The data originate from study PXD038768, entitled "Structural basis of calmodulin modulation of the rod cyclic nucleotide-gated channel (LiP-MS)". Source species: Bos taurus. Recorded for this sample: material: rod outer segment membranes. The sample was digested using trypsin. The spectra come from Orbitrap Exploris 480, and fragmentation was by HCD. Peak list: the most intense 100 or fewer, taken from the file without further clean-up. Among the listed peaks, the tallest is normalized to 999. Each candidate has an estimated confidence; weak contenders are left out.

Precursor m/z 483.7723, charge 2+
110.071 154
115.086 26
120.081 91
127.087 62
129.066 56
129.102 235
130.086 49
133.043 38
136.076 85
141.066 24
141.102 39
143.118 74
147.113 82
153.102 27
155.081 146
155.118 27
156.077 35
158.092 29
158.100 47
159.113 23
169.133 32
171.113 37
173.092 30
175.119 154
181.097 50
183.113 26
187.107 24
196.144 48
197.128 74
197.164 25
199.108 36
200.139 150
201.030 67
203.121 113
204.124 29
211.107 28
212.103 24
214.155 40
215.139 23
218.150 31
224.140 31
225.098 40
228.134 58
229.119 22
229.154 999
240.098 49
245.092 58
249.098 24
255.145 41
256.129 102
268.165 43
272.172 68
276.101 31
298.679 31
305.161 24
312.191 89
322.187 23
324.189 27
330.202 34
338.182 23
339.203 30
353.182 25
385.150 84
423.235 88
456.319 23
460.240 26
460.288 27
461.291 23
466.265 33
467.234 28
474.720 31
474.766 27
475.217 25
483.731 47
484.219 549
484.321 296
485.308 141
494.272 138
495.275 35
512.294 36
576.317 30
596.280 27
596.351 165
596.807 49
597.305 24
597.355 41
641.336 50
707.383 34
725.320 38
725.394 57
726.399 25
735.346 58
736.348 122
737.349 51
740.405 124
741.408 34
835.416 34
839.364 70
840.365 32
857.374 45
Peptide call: QLEPVQPR (65%)
Precursor neutral mass: 965.530 Da
Fragment annotation: 596.35 y5, 175.12 y1, 272.17 y2, 725.39 y6, 597.36 y5 isotope, 255.15 y2-17, 214.16 a2, 707.38 y6-18, 298.68 y5^2, 224.14 b2-18, 158.09 y1-17, 474.77 precursor-18^2, 353.18 b3-18, 726.40 y6 isotope